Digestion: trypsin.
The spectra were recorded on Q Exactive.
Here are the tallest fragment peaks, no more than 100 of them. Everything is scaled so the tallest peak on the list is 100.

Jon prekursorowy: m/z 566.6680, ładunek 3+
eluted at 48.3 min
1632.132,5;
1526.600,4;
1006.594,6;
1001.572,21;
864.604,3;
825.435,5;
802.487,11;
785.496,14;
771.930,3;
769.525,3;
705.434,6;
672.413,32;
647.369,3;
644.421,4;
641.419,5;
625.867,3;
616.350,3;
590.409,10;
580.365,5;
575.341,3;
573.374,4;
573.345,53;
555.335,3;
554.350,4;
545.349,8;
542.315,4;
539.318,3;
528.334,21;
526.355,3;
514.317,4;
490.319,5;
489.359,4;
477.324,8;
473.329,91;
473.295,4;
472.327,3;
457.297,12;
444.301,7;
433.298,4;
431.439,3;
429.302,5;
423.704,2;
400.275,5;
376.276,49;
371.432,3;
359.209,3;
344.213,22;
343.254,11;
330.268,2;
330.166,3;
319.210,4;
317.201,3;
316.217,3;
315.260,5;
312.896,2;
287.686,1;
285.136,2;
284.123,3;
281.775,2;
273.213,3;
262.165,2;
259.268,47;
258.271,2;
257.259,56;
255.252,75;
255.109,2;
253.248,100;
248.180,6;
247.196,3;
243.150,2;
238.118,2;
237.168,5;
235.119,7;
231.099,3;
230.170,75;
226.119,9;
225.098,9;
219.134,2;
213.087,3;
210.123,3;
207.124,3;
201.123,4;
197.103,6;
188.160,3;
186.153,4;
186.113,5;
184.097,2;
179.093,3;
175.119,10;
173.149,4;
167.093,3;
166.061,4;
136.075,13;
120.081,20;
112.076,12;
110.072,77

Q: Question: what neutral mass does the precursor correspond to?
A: A neutral mass of 1696.982 Da follows from (m/z − 1.00728) × 3.

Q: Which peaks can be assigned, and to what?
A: 110.072 (immonium H), 230.170 (whole tag), 237.168 (y2²⁺), 315.260 (a1), 330.166 (int TEV), 343.254 (b1), 376.276 (y1), 444.301 (b2), 473.329 (y2), 545.349 (a3), 555.335 (b3-H2O), 573.345 (b3), 644.421 (a4), 672.413 (b4), 785.496 (b5), 1001.572 (b7)

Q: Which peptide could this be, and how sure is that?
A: (+229.16)-LTEVLTDSHPK(+229.16), 99%

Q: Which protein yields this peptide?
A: TOG domain-containing protein (KIW84_030259, A0A9D5AZ25, Pisum sativum), residues 1506 to 1516.